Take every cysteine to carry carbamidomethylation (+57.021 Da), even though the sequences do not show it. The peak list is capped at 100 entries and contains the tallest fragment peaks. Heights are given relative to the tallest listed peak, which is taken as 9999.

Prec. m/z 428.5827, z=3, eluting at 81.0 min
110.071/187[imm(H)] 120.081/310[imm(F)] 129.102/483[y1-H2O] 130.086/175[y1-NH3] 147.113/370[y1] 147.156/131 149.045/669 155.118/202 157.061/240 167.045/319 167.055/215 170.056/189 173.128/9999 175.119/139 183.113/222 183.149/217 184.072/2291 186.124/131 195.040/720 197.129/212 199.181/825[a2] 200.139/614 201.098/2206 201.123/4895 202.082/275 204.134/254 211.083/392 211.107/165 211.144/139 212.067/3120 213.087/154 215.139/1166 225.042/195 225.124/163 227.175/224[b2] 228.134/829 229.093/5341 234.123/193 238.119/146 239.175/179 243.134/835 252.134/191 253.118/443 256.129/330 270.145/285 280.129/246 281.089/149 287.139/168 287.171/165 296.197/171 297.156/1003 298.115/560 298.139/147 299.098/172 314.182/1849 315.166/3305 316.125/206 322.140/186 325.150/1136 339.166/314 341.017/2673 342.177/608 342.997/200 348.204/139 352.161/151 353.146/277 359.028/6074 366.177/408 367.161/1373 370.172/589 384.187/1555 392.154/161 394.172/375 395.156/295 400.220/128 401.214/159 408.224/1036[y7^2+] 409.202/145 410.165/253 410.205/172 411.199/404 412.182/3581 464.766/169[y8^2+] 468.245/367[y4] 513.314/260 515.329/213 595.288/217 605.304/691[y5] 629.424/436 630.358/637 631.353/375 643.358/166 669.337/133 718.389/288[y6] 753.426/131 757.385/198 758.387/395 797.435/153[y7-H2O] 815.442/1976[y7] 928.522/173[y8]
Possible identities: {"ILEIPLHSFSK": "highly likely"}
Precursor mass error: -1.8 ppm | Explained intensity: 9% | Backbone bonds with an ion: 7 of 10 | From protein: U1 small nuclear ribonucleoprotein component PRP42 (PRP42, Q03776) | Location: 171-181 | Organism: Saccharomyces cerevisiae

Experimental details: Organism of origin: Saccharomyces cerevisiae. The sample: material: recombinant full-length Sgo1 with condensin holo-complex; treatment: BS3 crosslinking; extract: gel band, GluC then trypsin digest. Digestion of the proteins employed trypsin. The data come from Orbitrap Fusion Lumos.